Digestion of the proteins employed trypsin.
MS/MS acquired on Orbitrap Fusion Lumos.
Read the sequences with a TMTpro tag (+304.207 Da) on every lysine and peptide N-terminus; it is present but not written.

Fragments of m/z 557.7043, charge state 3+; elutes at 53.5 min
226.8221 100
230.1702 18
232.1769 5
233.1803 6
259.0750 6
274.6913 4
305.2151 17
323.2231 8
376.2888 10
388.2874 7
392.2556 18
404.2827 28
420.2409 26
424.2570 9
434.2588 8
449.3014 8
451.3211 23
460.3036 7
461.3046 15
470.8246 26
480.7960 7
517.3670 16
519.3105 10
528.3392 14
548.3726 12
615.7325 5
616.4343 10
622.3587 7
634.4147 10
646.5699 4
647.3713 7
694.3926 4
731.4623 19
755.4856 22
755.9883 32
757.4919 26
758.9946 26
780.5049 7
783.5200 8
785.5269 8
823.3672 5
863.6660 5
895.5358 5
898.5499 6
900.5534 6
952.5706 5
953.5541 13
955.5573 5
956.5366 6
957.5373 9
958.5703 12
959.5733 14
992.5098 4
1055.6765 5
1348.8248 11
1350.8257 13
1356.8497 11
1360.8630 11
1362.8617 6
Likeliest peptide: VLVN[+0.9840]GKK [98%]
Modifications: deamidation on N4
Elemental formula: C58[13C]21H138N12[15N]6O19
Calculated monoisotopic mass: 1670.0912 Da
Share of listed intensity explained: 24%
Bonds covered: 5 of 6
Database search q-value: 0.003
Organism: Bdellovibrio bacteriovorus
Neutral mass: 1670.091 Da
Fragment ions: 451.32 is y1 +K, 470.82 is y3(2+) +GK, 1055.68 is y4 +N[+0.9840], 528.34 is y4(2+), 634.41 is y6(2+) +LV, 404.28 is b1 +V, 517.37 is b2 +L, 616.43 is b3 +V, 731.46 is b4 +N[+0.9840], 376.29 is a1, 305.22 is tag ion